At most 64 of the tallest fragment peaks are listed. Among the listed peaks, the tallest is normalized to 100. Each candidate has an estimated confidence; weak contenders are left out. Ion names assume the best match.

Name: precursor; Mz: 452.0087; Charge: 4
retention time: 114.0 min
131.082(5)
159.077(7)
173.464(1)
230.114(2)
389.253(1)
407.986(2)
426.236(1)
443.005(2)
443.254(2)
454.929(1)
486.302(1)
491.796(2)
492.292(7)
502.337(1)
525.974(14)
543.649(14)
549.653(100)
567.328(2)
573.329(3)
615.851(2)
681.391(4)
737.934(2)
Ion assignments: y3 +TLR 389.253; y4 +I 502.337; y8++ 491.796; y11++ +IT[Formyl]H 681.391; y12++ +L 737.934; y12+++ 492.292; y13+++ +T 525.974; y14+++ +A 549.653; y15+++ +A 573.329; b2 +SA 159.077; b3 +A 230.114; b5-H2O 426.236; a2 131.082
Match: SAATLIT[Formyl]HPFHVITLR
Posterior probability: 85%
Next best: another sequence or form [15%]
Modified residues: formylation on T7; Calculated monoisotopic mass: 1803.9996 Da; Precursor error: +3.4 ppm; Matched intensity: 85%; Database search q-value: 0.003; Taxon: Mus musculus; Neutral mass: 1804.006 Da

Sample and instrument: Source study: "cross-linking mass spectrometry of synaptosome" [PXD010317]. Species sampled: Mus musculus. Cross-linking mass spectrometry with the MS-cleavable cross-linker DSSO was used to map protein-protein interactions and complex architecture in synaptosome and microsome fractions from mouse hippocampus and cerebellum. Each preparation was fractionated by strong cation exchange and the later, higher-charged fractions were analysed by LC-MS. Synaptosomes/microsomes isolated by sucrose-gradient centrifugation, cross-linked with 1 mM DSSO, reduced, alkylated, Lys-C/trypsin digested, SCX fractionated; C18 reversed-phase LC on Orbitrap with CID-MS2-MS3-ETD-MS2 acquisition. The sample: run type: fraction series; strain: C57BL/6; material: cerebellum; extract: synaptosome fraction; treatment: DSSO cross-linking; fraction: SCX fraction 19. Proteins were cut into peptides with trypsin. Acquisition details: instrument LTQ Orbitrap Elite, fragmentation CID.